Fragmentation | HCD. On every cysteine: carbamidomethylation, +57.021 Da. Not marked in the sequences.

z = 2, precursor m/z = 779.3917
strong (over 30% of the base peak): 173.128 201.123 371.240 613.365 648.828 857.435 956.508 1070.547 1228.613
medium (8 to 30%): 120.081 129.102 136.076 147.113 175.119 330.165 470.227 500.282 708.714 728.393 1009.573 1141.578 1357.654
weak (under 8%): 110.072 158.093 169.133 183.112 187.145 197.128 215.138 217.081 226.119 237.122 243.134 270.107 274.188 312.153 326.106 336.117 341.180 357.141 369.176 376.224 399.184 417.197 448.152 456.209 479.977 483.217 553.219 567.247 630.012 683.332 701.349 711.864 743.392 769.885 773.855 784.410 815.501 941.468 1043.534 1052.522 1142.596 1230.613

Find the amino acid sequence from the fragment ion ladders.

The 2+ precursor ion, m/z 779.3917, has neutral mass 1556.769 Da.

Here is the y series, read from the C-terminus and starting from water plus a proton (19.018):
y1 175.119: +156.101 = R
y2 274.188: +99.069 = V
y3 371.240: +97.052 = P
y4 500.282: +129.042 = E
y5 613.365: +113.083 = L/I
y6 728.393: +115.028 = D
y7 857.435: +129.042 = E
y8 956.508: +99.073 = V
y9 1070.547: +114.039 = N
y10 1141.578: +71.031 = A
y11 1228.613: +87.035 = S
y12 1357.654: +129.041 = E
Remaining mass between the last y ion and MH+: 200.12 = a gap that may be L/I + S, or T + V (this step gives no order)

b fragments, read from the N-terminus, starting with one proton (1.007):
b2 201.123: +200.116 = a gap that may be L/I + S, or T + V (this step gives no order)
b3 330.165: +129.042 = E
b4 417.197: +87.032 = S
b? 701.349: +284.152 = a gap that may be Q + R (this step gives no order)

From these steps alone: <gap 200.116>ESANVEDLEPVR. L is written for L/I.

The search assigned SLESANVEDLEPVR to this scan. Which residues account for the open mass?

200.116 Da is SL, whose residues add up to 200.116.
Calculated mass 1556.768 Da; observed 1556.769 Da.

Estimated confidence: high, 99%
Peak labels: 175.119 = y1, 274.188 = y2, 371.240 = y3, 500.282 = y4, 613.365 = y5, 728.393 = y6, 857.435 = y7, 956.508 = y8, 1070.547 = y9, 1141.578 = y10, 1228.613 = y11, 1357.654 = y12, 201.123 = b2, 330.165 = b3, 417.197 = b4, 701.349 = b7, 158.093 = y1-NH3, 183.112 = b2-H2O, 312.153 = b3-H2O, 399.184 = b4-H2O, 470.227 = b5-H2O, 683.332 = b7-H2O, 173.128 = a2, 169.133 = int. PV-CO, 197.128 = int. PV, 215.138 = int. LE-CO, 217.081 = int. ES, 243.134 = int. LE